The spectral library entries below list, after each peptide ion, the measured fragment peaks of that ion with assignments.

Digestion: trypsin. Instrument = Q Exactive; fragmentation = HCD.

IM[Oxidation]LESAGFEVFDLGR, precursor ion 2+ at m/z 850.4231
120.081 (rel. int. 43) immonium F
129.102 (rel. int. 27)
136.076 (rel. int. 29)
169.134 (rel. int. 80)
175.119 (rel. int. 77) y1
180.102 (rel. int. 999)
197.128 (rel. int. 120) b2-CH4SO
215.139 (rel. int. 34) internal LE-CO
232.140 (rel. int. 84) y2
233.132 (rel. int. 105) a2
243.134 (rel. int. 43) internal LE
244.100 (rel. int. 164)
261.127 (rel. int. 754) b2
289.122 (rel. int. 31)
310.212 (rel. int. 52) b3-CH4SO
326.171 (rel. int. 31)
345.224 (rel. int. 402) y3
374.211 (rel. int. 199) b3
390.169 (rel. int. 126) internal M[Oxidation]LE
401.184 (rel. int. 47)
439.256 (rel. int. 25) b4-CH4SO
459.190 (rel. int. 30)
460.251 (rel. int. 108) y4
474.198 (rel. int. 25)
475.258 (rel. int. 26) a4
503.254 (rel. int. 54) b4
530.229 (rel. int. 33)
548.239 (rel. int. 25)
607.320 (rel. int. 140) y5
706.388 (rel. int. 126) y6
818.421 (rel. int. 42) precursor-CH4SO++
835.430 (rel. int. 134) y7
982.498 (rel. int. 118) y8
1039.521 (rel. int. 495) y9
1110.558 (rel. int. 241) y10
1179.574 (rel. int. 35) y11-H2O
1197.590 (rel. int. 545) y11
1308.622 (rel. int. 62) y12-H2O
1326.634 (rel. int. 321) y12
1439.717 (rel. int. 628) y13
Confidence: near certain, 99%

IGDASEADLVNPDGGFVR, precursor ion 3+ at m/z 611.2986
129.102 (rel. int. 105)
130.086 (rel. int. 80)
136.076 (rel. int. 187)
147.113 (rel. int. 105)
159.091 (rel. int. 157)
175.119 (rel. int. 274) y1
175.144 (rel. int. 111)
185.165 (rel. int. 99)
201.123 (rel. int. 86)
213.087 (rel. int. 91) internal PD
217.082 (rel. int. 109) internal SE
237.123 (rel. int. 520)
265.118 (rel. int. 79)
274.187 (rel. int. 89) y2
286.139 (rel. int. 134) b3
355.069 (rel. int. 143)
374.192 (rel. int. 389) y7++
401.612 (rel. int. 160)
403.146 (rel. int. 88) internal DASE
414.187 (rel. int. 175)
415.609 (rel. int. 350)
447.255 (rel. int. 307)
458.154 (rel. int. 356)
471.660 (rel. int. 87)
472.152 (rel. int. 190)
514.695 (rel. int. 140)
535.298 (rel. int. 845) y5
572.210 (rel. int. 81)
605.588 (rel. int. 84)
650.325 (rel. int. 371) y6
677.896 (rel. int. 148)
690.356 (rel. int. 175)
741.302 (rel. int. 120) b8-H2O
747.377 (rel. int. 999) y7
759.314 (rel. int. 399) b8
777.388 (rel. int. 385)
844.398 (rel. int. 115) y8-NH3
861.420 (rel. int. 389) y8
872.392 (rel. int. 227) b9
959.578 (rel. int. 265)
Confidence: near certain, 99%